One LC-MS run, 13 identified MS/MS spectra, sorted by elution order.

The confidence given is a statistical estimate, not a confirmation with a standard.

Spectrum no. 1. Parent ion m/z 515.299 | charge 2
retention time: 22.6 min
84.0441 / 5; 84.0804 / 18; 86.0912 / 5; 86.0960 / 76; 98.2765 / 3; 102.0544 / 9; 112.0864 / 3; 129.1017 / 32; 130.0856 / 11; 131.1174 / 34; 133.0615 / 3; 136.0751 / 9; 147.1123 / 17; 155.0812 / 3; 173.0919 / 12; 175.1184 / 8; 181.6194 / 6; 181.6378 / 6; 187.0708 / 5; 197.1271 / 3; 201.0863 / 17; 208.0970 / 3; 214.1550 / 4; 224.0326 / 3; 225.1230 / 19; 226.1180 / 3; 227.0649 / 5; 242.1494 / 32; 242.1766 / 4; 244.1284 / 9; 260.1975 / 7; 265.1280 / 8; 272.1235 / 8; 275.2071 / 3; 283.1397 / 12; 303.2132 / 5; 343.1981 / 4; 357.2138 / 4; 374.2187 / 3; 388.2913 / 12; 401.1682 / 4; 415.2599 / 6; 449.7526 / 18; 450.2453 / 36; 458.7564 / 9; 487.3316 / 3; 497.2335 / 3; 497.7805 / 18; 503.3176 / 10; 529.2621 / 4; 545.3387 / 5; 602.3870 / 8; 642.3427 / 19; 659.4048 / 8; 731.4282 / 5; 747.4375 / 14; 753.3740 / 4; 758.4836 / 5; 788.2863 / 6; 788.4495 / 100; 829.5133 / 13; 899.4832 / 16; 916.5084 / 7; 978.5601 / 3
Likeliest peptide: LQGEVDKLK (prob. 99%)
Theoretical neutral mass: 1028.5866 Da
Identified fragments:
788.45,y7
86.10,imm. L/I
450.25,y8-NH3++
242.15,b2
129.10,y1-H2O
225.12,b2-NH3
449.75,y8-H2O++
84.08,imm. K-NH3
147.11,y1
899.48,y8-NH3
388.29,y3
130.09,y1-NH3
503.32,y4
244.13,internal DK
458.76,y8++
102.05,imm. E
602.39,y5
916.51,y8
260.20,y2
731.43,y6
84.04,imm. E-H2O
187.07,internal GE
753.37,b7-NH3
343.20,internal VDK
401.17,internal GEVD
214.16,a2
357.21,y6-H2O++

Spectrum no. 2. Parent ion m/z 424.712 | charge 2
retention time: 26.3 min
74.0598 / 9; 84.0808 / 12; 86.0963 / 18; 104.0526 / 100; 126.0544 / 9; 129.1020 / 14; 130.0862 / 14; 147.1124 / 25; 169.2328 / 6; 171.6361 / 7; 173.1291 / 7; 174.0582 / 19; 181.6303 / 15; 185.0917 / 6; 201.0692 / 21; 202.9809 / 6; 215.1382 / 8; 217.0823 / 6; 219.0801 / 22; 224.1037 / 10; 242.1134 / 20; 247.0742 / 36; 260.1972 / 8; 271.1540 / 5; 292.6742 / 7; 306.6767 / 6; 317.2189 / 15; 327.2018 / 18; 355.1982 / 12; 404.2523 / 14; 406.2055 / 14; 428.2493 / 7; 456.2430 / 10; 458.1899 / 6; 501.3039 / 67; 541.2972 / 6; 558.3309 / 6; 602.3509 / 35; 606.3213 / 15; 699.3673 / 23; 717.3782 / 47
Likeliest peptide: MDTPSGIK (prob. 99%)
Theoretical neutral mass: 847.4110 Da
Identified fragments:
104.05,imm. M
501.30,y5
717.38,y7
247.07,b2
602.35,y6
147.11,y1
699.37,y7-H2O
219.08,a2
242.11,internal PSG
86.10,imm. L/I
317.22,y3
404.25,y4
130.09,y1-NH3
129.10,y1-H2O
355.20,internal PSGI
84.08,imm. K-NH3
224.10,internal PSG-H2O
74.06,imm. T
260.20,y2
292.67,y6-H2O++
217.08,internal DT
185.09,internal PS

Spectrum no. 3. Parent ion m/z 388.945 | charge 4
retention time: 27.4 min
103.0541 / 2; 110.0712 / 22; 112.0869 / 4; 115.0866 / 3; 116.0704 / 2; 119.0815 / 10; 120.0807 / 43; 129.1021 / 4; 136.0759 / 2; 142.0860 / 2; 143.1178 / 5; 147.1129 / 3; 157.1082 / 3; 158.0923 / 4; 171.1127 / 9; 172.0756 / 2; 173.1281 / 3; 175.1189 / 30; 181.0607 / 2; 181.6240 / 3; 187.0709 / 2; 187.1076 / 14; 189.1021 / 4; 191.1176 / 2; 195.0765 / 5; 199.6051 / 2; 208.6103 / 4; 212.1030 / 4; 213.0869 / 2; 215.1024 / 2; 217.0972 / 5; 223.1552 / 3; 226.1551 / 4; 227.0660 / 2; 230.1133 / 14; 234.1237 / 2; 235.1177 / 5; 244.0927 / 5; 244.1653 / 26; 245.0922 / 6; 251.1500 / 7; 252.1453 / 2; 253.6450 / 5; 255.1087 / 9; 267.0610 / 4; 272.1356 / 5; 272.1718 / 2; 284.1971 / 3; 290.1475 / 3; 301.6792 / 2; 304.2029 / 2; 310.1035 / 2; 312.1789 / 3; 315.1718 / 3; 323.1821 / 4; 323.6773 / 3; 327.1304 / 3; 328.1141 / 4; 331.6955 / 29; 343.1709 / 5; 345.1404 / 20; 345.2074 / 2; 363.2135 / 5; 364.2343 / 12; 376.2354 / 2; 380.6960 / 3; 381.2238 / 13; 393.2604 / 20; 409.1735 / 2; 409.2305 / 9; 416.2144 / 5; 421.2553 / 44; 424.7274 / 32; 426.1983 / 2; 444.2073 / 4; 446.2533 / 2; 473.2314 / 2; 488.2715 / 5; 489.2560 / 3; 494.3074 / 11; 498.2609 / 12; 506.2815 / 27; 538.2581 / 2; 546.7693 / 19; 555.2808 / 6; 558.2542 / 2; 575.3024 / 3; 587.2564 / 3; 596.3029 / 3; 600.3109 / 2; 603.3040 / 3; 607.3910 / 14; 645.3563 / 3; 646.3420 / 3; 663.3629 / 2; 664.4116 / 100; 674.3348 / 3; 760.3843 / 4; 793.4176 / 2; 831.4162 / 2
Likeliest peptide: TQDVNFADRPPHR (prob. 99%)
Theoretical neutral mass: 1551.7542 Da
Identified fragments:
120.08,imm. F
424.73,y7++
175.12,y1
331.70,y5++
506.28,y4
110.07,imm. H
345.14,b3
546.77,y9-NH3++
187.11,internal DV-CO
230.11,b2
498.26,y8++
409.23,y3
555.28,y9++
416.21,y7-NH3++
253.65,y4++
235.12,internal PH
343.17,internal ADR
272.14,internal DR
244.09,internal QD
488.27,y4-H2O
444.21,b4
328.11,b3-NH3
760.38,y6-NH3
158.09,y1-NH3
323.18,y5-NH3++
212.10,b2-H2O
112.09,imm. R-NH3
489.26,y4-NH3
312.18,y2
380.70,y6-NH3++
596.30,y10-NH3++
327.13,b3-H2O
645.36,y5-NH3
157.11,y1-H2O
426.20,b4-H2O
213.09,b2-NH3
831.42,y7-NH3
558.25,b5
187.07,internal AD
215.10,internal DV

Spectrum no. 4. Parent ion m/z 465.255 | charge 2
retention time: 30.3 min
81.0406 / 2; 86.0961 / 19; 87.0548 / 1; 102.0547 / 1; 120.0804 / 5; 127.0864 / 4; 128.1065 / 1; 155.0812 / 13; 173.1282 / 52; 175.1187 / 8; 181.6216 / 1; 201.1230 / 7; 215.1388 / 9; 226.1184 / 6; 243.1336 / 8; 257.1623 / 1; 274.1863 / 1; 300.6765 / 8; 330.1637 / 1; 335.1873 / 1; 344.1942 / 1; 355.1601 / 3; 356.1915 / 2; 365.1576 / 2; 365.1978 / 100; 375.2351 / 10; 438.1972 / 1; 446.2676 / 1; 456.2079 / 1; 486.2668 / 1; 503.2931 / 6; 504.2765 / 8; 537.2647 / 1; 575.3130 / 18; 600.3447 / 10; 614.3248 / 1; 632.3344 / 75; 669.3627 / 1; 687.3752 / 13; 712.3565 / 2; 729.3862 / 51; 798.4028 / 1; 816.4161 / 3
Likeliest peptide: IESPGALSR (prob. 99%)
Theoretical neutral mass: 928.4978 Da
Identified fragments:
86.10,imm. L/I
687.38,y7
600.34,y6
375.24,y3
215.14,a2
300.68,y6++
175.12,y1
243.13,b2
503.29,y5
226.12,internal PGA
816.42,y8
335.19,y7-H2O++
344.19,y7++
669.36,y7-H2O
446.27,y4
537.26,b6-H2O
102.05,imm. E
330.16,b3
798.40,y8-H2O
486.27,y5-NH3

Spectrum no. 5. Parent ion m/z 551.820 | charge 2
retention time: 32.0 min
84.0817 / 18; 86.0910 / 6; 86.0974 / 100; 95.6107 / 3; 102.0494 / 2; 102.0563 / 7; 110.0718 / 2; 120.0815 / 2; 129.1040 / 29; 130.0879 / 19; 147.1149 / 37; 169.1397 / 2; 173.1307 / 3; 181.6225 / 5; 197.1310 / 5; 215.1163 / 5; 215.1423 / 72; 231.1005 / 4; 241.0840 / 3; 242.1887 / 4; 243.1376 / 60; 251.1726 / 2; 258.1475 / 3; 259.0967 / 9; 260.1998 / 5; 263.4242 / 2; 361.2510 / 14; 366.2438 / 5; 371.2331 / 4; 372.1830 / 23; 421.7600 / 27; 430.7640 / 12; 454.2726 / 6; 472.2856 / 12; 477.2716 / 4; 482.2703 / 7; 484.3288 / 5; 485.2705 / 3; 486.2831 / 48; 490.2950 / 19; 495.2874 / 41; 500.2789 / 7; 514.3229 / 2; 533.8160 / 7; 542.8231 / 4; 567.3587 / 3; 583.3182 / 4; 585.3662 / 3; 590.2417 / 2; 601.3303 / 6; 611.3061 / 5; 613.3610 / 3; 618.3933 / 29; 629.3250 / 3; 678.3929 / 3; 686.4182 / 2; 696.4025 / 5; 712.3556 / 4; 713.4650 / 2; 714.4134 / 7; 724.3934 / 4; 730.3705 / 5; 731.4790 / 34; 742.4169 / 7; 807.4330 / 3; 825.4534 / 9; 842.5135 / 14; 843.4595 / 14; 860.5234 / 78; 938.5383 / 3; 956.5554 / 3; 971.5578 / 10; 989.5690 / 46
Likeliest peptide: IEELKETIK (prob. 99%)
Theoretical neutral mass: 1101.6281 Da
Identified fragments:
86.10,imm. L/I
860.52,y7
215.14,a2
243.14,b2
486.28,y8-H2O++
989.57,y8
495.29,y8++
147.11,y1
731.48,y6
618.39,y5
129.10,y1-H2O
421.76,y7-H2O++
372.18,b3
130.09,y1-NH3
490.30,y4
84.08,imm. K-NH3
843.46,b7
842.51,y7-H2O
361.25,y3
430.76,y7++
472.29,y4-H2O
971.56,y8-H2O
825.45,b7-H2O
259.10,internal EE
500.28,internal EELK
742.42,b6
714.41,a6
102.06,imm. E
366.24,y6++
260.20,y2
242.19,y2-H2O
231.10,internal ET
371.23,internal ELK
542.82,precursor-H2O++
724.39,b6-H2O
585.37,a5
938.54,b8-H2O
485.27,b4
258.15,internal KE
613.36,b5
241.08,internal EE-H2O
713.47,y6-H2O

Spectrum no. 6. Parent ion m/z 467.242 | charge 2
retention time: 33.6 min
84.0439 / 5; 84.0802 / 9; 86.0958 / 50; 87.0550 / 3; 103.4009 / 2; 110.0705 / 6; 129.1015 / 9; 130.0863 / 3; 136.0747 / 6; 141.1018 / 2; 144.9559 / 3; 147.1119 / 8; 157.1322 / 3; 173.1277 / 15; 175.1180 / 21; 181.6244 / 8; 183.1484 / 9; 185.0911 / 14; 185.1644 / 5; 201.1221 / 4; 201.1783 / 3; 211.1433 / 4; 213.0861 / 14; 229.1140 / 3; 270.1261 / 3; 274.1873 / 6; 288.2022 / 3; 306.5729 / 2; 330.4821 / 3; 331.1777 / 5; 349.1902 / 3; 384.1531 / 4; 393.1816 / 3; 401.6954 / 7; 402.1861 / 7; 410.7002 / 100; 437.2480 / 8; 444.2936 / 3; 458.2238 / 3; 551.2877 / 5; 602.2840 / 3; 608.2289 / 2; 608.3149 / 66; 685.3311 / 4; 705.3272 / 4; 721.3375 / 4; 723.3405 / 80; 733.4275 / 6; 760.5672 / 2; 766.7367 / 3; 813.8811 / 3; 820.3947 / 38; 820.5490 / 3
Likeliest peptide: LPDGNYVR (prob. 99%)
Theoretical neutral mass: 932.4716 Da
Identified fragments:
410.70,y7++
723.34,y6
608.31,y5
86.10,imm. L/I
820.39,y7
175.12,y1
213.09,internal PD
185.09,internal PD-CO
183.15,a2
437.25,y3
402.19,y7-NH3++
401.70,y7-H2O++
274.19,y2
136.07,imm. Y
551.29,y4
705.33,y6-H2O
211.14,b2
384.15,internal PDGN
87.06,imm. N

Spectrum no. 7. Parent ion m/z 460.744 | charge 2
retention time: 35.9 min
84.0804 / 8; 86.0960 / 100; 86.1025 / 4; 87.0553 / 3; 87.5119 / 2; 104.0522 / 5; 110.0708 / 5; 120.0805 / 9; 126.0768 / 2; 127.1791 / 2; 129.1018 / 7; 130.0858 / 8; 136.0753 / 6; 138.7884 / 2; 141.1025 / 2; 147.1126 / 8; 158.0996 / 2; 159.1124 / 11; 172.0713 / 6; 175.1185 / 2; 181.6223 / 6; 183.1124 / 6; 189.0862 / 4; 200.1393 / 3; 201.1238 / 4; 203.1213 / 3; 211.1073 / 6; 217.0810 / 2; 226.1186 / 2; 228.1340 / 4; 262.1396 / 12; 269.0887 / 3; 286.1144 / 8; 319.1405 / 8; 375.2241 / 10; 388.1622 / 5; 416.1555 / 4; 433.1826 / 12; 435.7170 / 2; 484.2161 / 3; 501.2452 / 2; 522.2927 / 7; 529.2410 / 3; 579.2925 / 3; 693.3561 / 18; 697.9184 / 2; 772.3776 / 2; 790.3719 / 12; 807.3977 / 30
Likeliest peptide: INGNFIDK (prob. 99%)
Theoretical neutral mass: 919.4763 Da
Identified fragments:
86.10,imm. L/I
807.40,y7
693.36,y6
262.14,y2
433.18,internal NGNF
790.37,y7-NH3
375.22,y3
120.08,imm. F
130.09,y1-NH3
286.11,internal NGN
319.14,internal GNF
84.08,imm. K-NH3
147.11,y1
522.29,y4
129.10,y1-H2O
172.07,internal NG
211.11,b2-NH3
228.13,b2
529.24,b5-NH3
200.14,a2
87.06,imm. N

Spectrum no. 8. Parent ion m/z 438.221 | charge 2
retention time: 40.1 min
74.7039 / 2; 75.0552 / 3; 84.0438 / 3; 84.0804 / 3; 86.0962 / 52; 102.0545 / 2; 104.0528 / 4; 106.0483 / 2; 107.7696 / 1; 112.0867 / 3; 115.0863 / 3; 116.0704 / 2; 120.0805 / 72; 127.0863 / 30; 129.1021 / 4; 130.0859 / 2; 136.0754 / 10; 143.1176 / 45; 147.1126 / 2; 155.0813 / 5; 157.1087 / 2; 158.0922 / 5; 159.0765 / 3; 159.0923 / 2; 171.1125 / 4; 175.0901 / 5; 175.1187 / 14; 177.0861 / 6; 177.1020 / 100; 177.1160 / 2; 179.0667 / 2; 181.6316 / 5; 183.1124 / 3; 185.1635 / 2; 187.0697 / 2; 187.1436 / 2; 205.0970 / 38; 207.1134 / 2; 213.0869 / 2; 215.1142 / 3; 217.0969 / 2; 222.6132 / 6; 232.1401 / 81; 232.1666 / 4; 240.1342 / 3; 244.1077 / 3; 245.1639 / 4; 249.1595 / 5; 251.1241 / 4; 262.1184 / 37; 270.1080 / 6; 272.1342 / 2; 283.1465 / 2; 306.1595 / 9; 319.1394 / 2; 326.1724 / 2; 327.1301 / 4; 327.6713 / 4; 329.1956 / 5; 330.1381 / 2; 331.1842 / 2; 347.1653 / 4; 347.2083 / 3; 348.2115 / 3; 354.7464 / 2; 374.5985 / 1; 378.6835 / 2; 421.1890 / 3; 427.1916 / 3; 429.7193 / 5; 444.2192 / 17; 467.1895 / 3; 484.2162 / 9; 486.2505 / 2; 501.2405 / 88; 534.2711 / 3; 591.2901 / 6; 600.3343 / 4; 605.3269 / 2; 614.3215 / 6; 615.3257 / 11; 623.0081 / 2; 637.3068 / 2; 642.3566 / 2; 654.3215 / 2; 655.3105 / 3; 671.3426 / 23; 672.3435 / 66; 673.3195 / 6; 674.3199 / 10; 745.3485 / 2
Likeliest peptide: GFGIGPDGR (prob. 99%)
Theoretical neutral mass: 874.4297 Da
Identified fragments:
177.10,a2
501.24,y5
232.14,y2
120.08,imm. F
86.10,imm. L/I
143.12,internal GI-CO
205.10,b2
262.12,b3
127.09,internal GP-CO
671.34,y7
444.22,y4
175.12,y1
484.22,y5-NH3
614.32,y6
222.61,y4++
270.11,internal GPD
155.08,internal GP
158.09,y1-NH3
171.11,internal GI
347.17,y3
251.12,y5++
327.13,internal GPDG
112.09,imm. R-NH3
215.11,y2-NH3
427.19,y4-NH3
244.11,b3-H2O
330.14,y3-NH3
654.32,y7-NH3
213.09,internal PD
157.11,y1-H2O

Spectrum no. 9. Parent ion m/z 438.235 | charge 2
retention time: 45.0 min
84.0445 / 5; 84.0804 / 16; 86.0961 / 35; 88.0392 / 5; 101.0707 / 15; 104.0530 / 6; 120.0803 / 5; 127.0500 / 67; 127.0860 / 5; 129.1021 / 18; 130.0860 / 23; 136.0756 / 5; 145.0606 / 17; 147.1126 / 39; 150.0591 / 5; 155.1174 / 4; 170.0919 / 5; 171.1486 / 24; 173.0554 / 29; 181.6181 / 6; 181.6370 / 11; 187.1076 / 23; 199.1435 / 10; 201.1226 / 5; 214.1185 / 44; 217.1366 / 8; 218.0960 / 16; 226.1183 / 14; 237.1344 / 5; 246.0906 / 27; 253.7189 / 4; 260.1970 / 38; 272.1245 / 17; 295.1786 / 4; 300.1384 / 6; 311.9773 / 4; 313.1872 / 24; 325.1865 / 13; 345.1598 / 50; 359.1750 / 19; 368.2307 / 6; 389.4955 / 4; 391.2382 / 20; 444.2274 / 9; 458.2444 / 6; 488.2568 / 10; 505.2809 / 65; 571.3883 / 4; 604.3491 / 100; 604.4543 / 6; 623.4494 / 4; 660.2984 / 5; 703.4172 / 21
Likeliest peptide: GDVVNMIK (prob. 99%)
Theoretical neutral mass: 874.4582 Da
Identified fragments:
604.35,y5
505.28,y4
345.16,internal VNM
214.12,internal VN
147.11,y1
260.20,y2
86.10,imm. L/I
173.06,b2
246.09,internal NM
313.19,internal VVN
171.15,internal VV-CO
130.09,y1-NH3
703.42,y6
391.24,y3
359.18,internal NMI
129.10,y1-H2O
145.06,a2
272.12,b3
84.08,imm. K-NH3
218.10,internal NM-CO
199.14,internal VV
488.26,y4-NH3
444.23,internal VVNM
458.24,internal VNMI
104.05,imm. M
88.04,imm. D

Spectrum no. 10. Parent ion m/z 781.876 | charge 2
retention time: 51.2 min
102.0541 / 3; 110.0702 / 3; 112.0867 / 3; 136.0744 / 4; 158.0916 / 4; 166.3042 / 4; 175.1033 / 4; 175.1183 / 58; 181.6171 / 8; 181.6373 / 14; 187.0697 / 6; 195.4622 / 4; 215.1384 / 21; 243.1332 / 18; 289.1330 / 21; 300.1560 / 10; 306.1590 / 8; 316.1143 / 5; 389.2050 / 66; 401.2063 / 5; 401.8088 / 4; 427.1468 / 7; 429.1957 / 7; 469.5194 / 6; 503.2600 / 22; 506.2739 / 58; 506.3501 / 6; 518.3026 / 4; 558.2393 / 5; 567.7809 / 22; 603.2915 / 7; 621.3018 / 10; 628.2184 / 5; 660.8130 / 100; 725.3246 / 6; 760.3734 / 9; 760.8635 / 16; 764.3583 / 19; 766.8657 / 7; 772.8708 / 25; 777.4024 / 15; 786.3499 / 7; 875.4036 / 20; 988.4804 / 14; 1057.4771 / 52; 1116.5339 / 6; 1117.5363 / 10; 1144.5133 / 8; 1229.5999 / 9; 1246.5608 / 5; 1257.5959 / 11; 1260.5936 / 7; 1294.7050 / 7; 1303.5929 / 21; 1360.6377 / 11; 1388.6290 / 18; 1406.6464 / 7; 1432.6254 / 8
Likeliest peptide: LEGEEIDRDSIMR (prob. 99%)
Theoretical neutral mass: 1561.7406 Da
Identified fragments:
660.81,y11++
389.21,y6++
506.27,y4
175.12,y1
1057.48,b9
772.87,precursor-H2O++
567.78,y9++
503.26,y8++
215.14,a2
1303.59,y11-NH3
289.13,y2-NH3
875.40,y7-NH3
1388.63,b12
243.13,b2
777.40,y6
988.48,y8-NH3
1257.60,b11
1360.64,a12
621.30,y5
1117.54,y9-NH3
300.16,b3
1229.60,a11
760.37,y6-NH3
1144.51,b10
306.16,y2
1432.63,y12-NH3
429.20,b4
603.29,y5-H2O
786.35,b7
1116.53,y9-H2O
187.07,internal EG
558.24,b5
316.11,internal EGE
1246.56,y10-NH3
158.09,y1-NH3
102.05,imm. E
112.09,imm. R-NH3

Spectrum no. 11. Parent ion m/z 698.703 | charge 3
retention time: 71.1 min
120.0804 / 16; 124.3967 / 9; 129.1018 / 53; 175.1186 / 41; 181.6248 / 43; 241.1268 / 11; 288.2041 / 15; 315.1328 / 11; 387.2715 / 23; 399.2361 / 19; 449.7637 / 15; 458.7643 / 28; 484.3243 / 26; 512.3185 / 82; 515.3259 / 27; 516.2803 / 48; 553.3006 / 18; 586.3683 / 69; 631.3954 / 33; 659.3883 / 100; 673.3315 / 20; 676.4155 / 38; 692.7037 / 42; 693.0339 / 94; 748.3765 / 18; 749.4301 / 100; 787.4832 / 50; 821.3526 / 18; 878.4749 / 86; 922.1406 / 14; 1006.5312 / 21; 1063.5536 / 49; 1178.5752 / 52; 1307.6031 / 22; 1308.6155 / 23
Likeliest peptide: RELIFKEDGQEYAQVLR (prob. 99%)
Theoretical neutral mass: 2093.0906 Da
Identified fragments:
659.39,b5
749.43,y6
693.03,precursor-NH3+++
878.47,y7
512.32,b4
586.37,y5
1178.58,y10
787.48,b6
1063.55,y9
516.28,b8++
692.70,precursor-H2O+++
175.12,y1
631.40,a5
458.76,b7++
515.33,y4
484.32,a4
387.27,y3
1006.53,y8
673.33,b11++
399.24,b3
120.08,imm. F
449.76,b7-H2O++
288.20,y2

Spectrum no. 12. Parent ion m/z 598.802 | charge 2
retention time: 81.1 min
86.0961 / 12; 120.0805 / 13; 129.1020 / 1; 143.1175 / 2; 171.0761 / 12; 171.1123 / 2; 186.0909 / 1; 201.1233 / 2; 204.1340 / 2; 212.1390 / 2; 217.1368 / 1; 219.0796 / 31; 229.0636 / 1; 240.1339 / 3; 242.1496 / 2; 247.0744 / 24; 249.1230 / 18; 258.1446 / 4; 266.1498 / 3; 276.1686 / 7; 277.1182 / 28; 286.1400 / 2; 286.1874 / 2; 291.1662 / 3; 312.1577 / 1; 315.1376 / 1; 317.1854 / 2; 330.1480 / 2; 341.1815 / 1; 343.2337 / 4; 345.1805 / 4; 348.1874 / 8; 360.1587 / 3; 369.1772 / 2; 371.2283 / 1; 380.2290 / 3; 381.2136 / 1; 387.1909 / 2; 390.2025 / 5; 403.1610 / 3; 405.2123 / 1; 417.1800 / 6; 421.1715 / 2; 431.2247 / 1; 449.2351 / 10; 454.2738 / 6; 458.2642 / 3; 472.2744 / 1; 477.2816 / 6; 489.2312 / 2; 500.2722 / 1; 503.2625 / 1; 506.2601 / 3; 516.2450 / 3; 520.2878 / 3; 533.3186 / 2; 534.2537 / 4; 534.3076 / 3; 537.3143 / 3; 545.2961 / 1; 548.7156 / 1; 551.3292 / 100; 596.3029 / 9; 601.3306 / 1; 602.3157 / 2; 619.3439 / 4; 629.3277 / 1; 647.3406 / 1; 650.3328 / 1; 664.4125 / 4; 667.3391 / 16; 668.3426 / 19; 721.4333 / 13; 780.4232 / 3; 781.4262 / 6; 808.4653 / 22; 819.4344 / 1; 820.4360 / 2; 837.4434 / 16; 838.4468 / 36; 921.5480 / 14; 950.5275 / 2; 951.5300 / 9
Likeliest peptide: DMIGIAFTGSGK (prob. 99%)
Theoretical neutral mass: 1195.5907 Da
Identified fragments:
219.08,a2
247.07,b2
837.44,y9
667.34,y7
120.08,imm. F
86.10,imm. L/I
449.24,y5
596.30,y6
348.19,y4
417.18,b4
360.16,b3
291.17,y3
780.42,y8
950.53,y10
204.13,y2
242.15,internal GIA
431.22,y5-H2O
229.06,b2-H2O
129.10,y1-H2O
819.43,y9-H2O

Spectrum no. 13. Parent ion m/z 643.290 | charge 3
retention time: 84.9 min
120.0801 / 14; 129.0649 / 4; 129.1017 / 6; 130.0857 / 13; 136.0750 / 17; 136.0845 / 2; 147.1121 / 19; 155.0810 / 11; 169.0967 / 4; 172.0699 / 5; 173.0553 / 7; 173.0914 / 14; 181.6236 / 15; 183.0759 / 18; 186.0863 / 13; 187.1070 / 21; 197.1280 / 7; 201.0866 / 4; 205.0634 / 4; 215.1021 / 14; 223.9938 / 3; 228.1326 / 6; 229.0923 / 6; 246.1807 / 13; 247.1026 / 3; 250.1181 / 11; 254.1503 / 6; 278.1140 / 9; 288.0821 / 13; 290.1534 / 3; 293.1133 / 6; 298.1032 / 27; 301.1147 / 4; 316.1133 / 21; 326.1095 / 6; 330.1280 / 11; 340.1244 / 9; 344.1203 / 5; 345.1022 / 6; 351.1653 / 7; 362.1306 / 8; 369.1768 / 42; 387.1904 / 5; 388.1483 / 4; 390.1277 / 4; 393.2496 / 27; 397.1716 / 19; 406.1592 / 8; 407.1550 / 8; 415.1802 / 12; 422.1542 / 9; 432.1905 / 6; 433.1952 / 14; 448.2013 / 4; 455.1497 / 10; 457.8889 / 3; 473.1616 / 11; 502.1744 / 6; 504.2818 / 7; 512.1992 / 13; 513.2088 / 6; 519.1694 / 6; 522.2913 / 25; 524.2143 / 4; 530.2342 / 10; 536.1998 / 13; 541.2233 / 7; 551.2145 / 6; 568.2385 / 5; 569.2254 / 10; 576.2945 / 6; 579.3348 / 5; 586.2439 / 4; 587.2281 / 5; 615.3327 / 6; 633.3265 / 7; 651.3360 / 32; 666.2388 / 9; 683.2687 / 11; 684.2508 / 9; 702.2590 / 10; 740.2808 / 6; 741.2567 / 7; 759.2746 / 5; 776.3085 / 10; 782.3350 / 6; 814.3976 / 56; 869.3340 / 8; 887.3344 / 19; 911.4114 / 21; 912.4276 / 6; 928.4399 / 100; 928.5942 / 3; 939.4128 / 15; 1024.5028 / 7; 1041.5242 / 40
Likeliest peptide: EADVDGDGQINYEEFVK (prob. 99%)
Theoretical neutral mass: 1926.8483 Da
Identified fragments:
928.44,y7
814.40,y6
1041.52,y8
651.34,y5
298.10,b3-H2O
393.25,y3
522.29,y4
911.41,y7-NH3
187.11,internal DV-CO
316.11,b3
147.11,y1
887.33,b9
397.17,b4-H2O
183.08,b2-H2O
136.08,imm. Y
120.08,imm. F
215.10,internal DV
173.09,a2
536.20,internal NYEE
288.08,internal DGD
130.09,y1-NH3
512.20,b5-H2O
186.09,internal GQ
246.18,y2
415.18,b4
250.12,internal NY-CO
330.13,internal DVD
702.26,b7
569.23,b6-H2O
422.15,internal YEE
684.25,b7-H2O
278.11,internal NY
407.16,internal NYE
406.16,internal EEF
869.33,b9-H2O
504.28,y4-H2O
173.06,internal DG
197.13,y3++
1024.50,y8-NH3
633.33,y5-H2O
228.13,internal IN
345.10,internal DGDG
129.10,y1-H2O
576.29,y9-H2O++
293.11,internal YE
587.23,b6
759.27,b8
201.09,b2
301.11,internal DGQ
388.15,internal EEF-H2O

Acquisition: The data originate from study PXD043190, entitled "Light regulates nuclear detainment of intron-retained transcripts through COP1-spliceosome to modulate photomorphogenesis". The origin of the sample is Arabidopsis thaliana. Sample details: genotype: DCS2 overexpression (YFP tag); treatment: immunoprecipitation bait DCS2 (YFP tag). Protease for the digest: trypsin. Instrument used: Orbitrap Fusion. Fragmentation used: HCD.